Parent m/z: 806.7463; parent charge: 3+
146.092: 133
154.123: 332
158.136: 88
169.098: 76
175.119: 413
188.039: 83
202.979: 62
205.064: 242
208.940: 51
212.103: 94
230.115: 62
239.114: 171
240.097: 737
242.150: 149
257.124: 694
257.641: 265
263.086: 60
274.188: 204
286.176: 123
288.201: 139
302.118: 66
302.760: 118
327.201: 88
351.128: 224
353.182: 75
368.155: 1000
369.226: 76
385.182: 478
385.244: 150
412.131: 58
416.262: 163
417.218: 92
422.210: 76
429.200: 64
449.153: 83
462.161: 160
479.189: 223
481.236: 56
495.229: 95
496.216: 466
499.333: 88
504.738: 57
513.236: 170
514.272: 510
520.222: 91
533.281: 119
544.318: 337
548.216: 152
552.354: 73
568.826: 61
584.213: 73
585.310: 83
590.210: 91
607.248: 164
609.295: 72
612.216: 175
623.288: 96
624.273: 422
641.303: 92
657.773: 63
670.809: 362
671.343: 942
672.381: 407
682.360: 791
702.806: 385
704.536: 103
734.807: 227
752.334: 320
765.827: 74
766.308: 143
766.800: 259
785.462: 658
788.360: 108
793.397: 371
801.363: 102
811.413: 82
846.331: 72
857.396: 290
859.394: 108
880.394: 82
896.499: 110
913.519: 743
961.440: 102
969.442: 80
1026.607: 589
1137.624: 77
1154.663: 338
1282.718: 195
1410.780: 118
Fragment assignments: 175.119 = y_1; 288.201 = y_2; 416.262 = y_3; 544.318 = y_4; 672.381 = y_5; 785.462 = y_6; 913.519 = y_7; 1026.607 = y_8; 1154.663 = y_9; 1282.718 = y_10; 1410.780 = y_11; 240.097 = b_2; 368.155 = b_3; 496.216 = b_4; 624.273 = b_5; 752.334 = b_6; 880.394 = b_7; 896.499 = y_7-NH3; 1137.624 = y_9-NH3; 351.128 = b_3-NH3; 479.189 = b_4-NH3; 607.248 = b_5-NH3; 212.103 = a_2; 242.150 = internal QL; 257.124 = internal QQ; 385.182 = internal QQQ
Plausible peptides:
  [Gln->pyro-Glu]-QQQQQQQQQQQLQLQQQLR (99%)
Modifications: cyclisation to pyroglutamate on the N-terminus
Bonds covered: 17 of 18
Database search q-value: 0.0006
Protein match: AP2/ERF domain-containing protein (CHLRE_07g353500v5, A0A2K3DLG6)
Location: 113-131
Neutral mass: 2417.217 Da

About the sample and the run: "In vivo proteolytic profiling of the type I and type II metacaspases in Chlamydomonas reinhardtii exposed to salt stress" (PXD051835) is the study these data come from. Organism of origin: Chlamydomonas reinhardtii. Digestion enzyme: trypsin. Instrument = Q Exactive HF; fragmentation = HCD.